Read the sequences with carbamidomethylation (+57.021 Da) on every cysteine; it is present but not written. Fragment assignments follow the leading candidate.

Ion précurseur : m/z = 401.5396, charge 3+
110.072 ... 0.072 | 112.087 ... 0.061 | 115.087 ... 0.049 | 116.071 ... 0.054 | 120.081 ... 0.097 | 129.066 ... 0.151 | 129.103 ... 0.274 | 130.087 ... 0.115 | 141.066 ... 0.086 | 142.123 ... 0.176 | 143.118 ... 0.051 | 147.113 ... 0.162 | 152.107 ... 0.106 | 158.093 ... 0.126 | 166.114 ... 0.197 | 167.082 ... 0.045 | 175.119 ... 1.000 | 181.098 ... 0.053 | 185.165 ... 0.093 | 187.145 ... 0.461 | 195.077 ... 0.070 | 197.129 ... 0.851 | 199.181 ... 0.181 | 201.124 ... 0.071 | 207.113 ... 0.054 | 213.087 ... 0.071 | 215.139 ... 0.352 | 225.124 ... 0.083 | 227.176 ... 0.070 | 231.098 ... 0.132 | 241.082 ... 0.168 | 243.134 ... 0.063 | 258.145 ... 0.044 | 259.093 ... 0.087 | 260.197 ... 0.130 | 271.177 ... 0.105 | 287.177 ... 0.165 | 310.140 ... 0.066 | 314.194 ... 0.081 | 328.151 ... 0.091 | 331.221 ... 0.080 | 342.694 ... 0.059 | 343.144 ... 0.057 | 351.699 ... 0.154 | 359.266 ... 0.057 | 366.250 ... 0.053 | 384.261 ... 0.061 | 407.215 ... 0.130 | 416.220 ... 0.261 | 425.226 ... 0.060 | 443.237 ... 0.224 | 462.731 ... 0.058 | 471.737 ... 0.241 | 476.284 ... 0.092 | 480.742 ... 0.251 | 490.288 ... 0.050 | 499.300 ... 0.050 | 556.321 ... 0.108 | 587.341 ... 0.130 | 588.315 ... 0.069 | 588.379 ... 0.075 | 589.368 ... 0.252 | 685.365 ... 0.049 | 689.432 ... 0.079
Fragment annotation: y1 +R = 175.119; y2 +R = 331.221; y2++ = 166.114; y4++ +IE = 287.177; y5++ +E = 351.699; y6++ +E = 416.220; y7++ +E = 480.742; b2 +EL = 243.134; y1-NH3 = 158.093; y2-NH3 = 314.194; y3-NH3 = 443.237; y4-NH3 = 556.321; y5-NH3 = 685.365; y5-H2O++ = 342.694; y6-H2O++ = 407.215; y7-H2O++ = 471.737; b2-H2O = 225.124; a2 = 215.139; R-NH3 immonium = 112.087
Suggested sequence: ELEEEIERR
P(correct): 99%
Formula: C49H83N15O20
Calculated monoisotopic mass: 1201.5939 Da
Precursor error: +2.6 ppm
Cleavages seen: 6 of 8
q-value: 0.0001
Source protein: Periplakin (Ppl, Q9R269)

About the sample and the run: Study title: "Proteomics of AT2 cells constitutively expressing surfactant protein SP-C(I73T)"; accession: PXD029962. The biological source of the sample is Mus musculus. Proteomic comparison of isolated lung alveolar type 2 cells from postnatal day 21 mice. Mice carry the surfactant protein C I73T knock-in mutation, with or without AT2-specific Emc3 deletion, and are compared with controls. The aim is to see how Emc3 loss changes the proteome altered by the mutation. Sample conditions: strain: C57BL/6J; material: isolated lung alveolar type 2 cells; genotype: wild type (WT/CreERT). Digest: trypsin. MS2 spectra: HCD, acquired on Q Exactive HF.